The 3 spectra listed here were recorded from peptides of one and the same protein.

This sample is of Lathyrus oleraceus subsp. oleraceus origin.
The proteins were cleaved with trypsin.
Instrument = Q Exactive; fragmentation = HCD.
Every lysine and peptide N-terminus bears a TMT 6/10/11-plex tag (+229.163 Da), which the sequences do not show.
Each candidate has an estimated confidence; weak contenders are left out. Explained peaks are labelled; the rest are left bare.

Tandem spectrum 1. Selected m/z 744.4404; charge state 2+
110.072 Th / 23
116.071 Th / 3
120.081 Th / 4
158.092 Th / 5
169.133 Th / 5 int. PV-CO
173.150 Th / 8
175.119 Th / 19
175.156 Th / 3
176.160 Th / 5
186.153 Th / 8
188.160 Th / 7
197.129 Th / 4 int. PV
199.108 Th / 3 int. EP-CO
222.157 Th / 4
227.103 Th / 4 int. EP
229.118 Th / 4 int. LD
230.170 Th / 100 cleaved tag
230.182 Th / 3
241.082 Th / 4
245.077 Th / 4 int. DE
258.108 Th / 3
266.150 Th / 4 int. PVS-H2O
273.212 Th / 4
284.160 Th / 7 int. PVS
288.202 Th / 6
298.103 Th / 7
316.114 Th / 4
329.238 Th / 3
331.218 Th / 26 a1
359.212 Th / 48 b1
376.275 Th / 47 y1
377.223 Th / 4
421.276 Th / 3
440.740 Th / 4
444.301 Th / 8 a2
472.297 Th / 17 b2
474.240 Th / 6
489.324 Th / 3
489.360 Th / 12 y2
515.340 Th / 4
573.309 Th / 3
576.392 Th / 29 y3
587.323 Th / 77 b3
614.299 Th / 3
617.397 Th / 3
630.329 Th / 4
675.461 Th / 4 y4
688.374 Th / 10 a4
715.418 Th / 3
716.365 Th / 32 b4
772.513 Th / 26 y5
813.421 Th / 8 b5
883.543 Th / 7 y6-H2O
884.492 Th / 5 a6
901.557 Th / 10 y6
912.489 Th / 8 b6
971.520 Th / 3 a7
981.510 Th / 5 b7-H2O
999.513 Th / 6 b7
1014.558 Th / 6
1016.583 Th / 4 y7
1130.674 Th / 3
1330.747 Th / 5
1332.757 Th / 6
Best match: ELDEPVSLK, confident

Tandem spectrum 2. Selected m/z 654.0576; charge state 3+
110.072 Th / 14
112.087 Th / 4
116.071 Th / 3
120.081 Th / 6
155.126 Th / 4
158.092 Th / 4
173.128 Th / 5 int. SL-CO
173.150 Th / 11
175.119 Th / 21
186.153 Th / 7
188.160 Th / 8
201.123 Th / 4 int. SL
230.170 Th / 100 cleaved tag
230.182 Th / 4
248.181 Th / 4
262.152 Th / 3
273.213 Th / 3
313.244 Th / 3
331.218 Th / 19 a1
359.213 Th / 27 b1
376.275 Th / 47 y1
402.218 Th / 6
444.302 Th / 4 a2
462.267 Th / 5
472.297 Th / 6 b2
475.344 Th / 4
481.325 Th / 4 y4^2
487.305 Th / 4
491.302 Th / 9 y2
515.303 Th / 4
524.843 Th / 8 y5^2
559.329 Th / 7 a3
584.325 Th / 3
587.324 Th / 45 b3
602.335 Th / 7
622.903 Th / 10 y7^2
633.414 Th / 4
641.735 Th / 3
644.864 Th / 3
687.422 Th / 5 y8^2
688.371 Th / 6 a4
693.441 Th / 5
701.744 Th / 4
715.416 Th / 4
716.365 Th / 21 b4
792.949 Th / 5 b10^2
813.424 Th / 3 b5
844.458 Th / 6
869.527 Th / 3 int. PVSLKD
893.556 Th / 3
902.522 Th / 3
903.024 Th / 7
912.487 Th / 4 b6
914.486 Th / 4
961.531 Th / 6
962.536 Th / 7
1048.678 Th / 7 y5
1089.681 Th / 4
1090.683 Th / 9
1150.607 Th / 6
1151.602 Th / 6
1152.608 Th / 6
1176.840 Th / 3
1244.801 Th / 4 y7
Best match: ELDEPVSLKDK, confident

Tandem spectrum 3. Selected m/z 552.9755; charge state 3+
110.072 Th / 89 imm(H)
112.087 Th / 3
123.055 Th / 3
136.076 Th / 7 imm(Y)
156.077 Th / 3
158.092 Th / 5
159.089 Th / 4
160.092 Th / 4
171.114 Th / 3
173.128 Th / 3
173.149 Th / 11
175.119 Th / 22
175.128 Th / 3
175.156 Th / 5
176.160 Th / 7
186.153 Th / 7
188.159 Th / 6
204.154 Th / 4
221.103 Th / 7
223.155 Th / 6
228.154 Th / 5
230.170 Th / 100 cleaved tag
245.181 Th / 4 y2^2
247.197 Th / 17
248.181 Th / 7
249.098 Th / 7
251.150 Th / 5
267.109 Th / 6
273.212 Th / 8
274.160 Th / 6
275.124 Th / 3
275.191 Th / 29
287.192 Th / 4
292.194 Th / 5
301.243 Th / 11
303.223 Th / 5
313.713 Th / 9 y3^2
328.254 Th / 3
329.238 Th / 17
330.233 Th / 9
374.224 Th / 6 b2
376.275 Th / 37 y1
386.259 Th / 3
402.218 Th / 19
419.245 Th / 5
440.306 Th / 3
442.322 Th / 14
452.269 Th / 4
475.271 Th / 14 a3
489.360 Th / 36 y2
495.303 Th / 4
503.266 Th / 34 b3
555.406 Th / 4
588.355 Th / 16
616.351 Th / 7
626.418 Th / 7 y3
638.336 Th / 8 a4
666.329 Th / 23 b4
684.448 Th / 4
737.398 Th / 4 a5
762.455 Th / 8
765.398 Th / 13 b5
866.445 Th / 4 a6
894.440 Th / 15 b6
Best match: SGEYVEHHLK, confident

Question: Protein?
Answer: Calnexin homolog (KIW84_071049, A0A9D4ZT44, Pisum sativum).

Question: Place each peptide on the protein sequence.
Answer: ELDEPVSLK (88-96), ELDEPVSLKDK (88-98), SGEYVEHHLK (166-175).

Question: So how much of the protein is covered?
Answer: 4% (21 of 539 residues).